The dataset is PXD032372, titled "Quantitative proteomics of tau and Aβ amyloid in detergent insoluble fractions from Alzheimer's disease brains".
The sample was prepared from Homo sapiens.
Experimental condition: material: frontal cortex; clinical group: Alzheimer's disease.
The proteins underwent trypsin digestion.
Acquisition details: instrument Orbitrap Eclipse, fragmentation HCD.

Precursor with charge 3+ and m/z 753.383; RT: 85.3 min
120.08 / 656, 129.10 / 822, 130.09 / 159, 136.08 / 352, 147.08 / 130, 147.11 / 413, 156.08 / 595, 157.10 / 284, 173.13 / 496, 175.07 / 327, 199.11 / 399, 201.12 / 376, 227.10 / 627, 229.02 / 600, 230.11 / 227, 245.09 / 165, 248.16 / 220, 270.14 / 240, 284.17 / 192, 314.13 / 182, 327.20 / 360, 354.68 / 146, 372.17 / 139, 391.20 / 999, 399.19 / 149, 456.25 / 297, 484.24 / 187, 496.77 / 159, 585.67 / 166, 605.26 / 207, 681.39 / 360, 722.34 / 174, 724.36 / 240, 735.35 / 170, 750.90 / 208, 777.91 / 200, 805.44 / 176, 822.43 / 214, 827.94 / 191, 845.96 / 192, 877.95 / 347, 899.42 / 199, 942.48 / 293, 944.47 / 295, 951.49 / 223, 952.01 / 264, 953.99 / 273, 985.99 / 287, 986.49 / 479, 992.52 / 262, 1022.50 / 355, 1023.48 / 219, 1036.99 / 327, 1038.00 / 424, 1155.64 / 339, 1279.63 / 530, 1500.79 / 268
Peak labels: 147.11 y1, 391.20 y3, 1155.64 y11, 777.91 y14++, 877.95 y16++, 942.48 y17++, 985.99 y18++, 175.07 b2, 129.10 y1-H2O, 130.09 y1-NH3, 327.20 y3-CH4SO, 845.96 y16-CH4SO++, 953.99 y18-CH4SO++, 270.14 b3-H2O, 147.08 a2, 120.08 immonium F, 986.49 y18++ M+1
Candidate: SSLSETVFDHPPSSVIALPM(ox)K, 0.90
Formula: C100H160N24O33S | Share of listed intensity explained: 37% | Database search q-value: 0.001 | From protein: Protein piccolo (PCLO, Q9Y6V0) | Residues: 2333-2353 | Order not fixed by the main ion series: T6-V7, F8-H10, P11-L18, P19-M20